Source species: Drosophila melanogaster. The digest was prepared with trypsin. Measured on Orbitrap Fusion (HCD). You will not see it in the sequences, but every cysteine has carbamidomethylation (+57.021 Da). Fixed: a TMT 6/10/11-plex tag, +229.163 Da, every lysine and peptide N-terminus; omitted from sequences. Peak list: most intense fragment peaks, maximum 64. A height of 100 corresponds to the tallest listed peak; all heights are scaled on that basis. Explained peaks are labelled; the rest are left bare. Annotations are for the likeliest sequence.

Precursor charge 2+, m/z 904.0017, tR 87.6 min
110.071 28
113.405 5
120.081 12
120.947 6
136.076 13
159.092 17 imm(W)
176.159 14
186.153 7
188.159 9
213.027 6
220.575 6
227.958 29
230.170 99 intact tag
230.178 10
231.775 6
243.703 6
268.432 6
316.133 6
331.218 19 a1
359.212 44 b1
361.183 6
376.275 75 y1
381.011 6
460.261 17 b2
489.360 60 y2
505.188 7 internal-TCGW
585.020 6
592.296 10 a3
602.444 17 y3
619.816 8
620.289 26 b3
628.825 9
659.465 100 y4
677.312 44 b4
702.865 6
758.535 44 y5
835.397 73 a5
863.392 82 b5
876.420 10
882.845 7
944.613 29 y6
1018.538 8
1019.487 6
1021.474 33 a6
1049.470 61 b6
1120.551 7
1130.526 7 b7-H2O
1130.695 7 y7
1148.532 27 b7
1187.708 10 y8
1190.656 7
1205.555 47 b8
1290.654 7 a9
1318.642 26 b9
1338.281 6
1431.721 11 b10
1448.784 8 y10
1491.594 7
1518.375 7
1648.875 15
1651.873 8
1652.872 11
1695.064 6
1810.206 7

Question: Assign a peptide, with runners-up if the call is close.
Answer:
  ETCGWWVGIIK - 99%

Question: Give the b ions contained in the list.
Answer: b1, b2, b3, b4, b5, b6, b7, b8, b9 and b10.

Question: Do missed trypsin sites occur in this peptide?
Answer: No missed cleavages.